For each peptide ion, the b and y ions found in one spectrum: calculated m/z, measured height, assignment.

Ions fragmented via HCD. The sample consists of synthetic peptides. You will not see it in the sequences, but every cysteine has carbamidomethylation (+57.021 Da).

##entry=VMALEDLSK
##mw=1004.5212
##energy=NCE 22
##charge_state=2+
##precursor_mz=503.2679
|peak_mz|Rel. Int.|ion|
|-----|-----|-----|
|231.116|36|b2|
|234.145|1|y2|
|302.153|10|b3|
|347.229|1|y3|
|388.213|1|y7++|
|415.237|2|b4|
|453.734|8|y8++|
|462.256|2|y4|
|591.298|10|y5|
|659.307|5|b6|
|704.383|15|y6|
|775.420|100|y7|
|906.460|14|y8|

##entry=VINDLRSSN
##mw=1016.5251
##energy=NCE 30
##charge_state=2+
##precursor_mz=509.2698
|peak_mz|Rel. Int.|ion|
|-----|-----|-----|
|133.061|4|y1|
|213.160|26|b2|
|403.194|3|y7++|
|442.230|4|b4|
|459.736|8|y8++|
|463.226|6|y4|
|576.310|19|y5|
|691.337|12|y6|
|805.380|100|y7|
|918.464|11|y8|

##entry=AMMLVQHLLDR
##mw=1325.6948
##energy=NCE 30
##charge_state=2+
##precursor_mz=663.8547
|peak_mz|Rel. Int.|ion|
|-----|-----|-----|
|175.119|48|y1|
|203.085|61|b2|
|290.146|13|y2|
|327.190|6|y5++|
|334.125|74|b3|
|391.219|4|y6++|
|403.230|25|y3|
|440.754|18|y7++|
|447.209|37|b4|
|497.296|34|y8++|
|516.314|24|y4|
|546.278|10|b5|
|562.816|74|y9++|
|628.336|25|y10++|
|653.373|64|y5|
|781.432|100|y6|
|811.395|11|b7|
|880.500|87|y7|
|924.479|6|b8|
|993.584|48|y8|
|1124.625|40|y9|